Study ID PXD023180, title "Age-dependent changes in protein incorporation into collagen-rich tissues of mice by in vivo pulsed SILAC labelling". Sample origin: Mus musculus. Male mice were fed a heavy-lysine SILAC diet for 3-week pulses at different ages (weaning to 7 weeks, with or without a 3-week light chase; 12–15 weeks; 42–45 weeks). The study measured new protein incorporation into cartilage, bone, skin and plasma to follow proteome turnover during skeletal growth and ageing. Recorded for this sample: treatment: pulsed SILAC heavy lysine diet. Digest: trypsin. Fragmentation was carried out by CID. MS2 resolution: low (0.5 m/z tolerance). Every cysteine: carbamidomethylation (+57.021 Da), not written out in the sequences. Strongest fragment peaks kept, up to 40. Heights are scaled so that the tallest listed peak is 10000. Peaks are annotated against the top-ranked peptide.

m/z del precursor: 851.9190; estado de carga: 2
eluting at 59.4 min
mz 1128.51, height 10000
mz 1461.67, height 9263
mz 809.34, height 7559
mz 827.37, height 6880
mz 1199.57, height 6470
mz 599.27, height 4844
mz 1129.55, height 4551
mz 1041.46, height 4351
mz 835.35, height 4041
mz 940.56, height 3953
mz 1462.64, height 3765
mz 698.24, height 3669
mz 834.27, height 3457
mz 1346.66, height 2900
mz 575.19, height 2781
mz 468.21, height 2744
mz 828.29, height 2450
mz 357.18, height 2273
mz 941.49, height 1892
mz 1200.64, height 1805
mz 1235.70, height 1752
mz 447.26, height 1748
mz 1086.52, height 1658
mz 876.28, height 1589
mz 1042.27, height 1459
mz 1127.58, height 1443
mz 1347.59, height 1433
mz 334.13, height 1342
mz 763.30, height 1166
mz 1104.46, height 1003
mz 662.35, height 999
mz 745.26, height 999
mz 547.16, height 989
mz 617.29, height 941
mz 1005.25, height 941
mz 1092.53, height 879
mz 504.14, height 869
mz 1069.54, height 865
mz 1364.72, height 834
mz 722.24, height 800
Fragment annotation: 357.18 is b3; 468.21 is y4; 504.14 is b4; 575.19 is b5; 599.27 is y5; 662.35 is b6; 698.24 is y6; 722.24 is y13-18^2; 745.26 is b7-18; 763.30 is b7; 827.37 is y7; 828.29 is y7+i; 876.28 is b8; 940.56 is y8; 941.49 is y8+i; 1041.46 is y9; 1042.27 is y9+i; 1086.52 is b10-18; 1104.46 is b10; 1128.51 is y10; 1129.55 is y10+i; 1199.57 is y11; 1200.64 is y11+i; 1235.70 is b11; 1346.66 is y12; 1364.72 is b12; 1461.67 is y13; 1462.64 is y13+i
Candidate: LQDFASTIEVMEEGK[Label:13C(6)]
How sure: 99%
PTMs: a heavy SILAC label on K15; Chemical formula: C67[13C]6H117N17O27S; Calculated mass: 1701.8227 Da; Precursor mass error: +0.4 ppm; Matched intensity: 77%; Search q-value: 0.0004; From protein: Myosin-11 (Myh11, O08638); Location: 1380-1394; Taxon: Mus musculus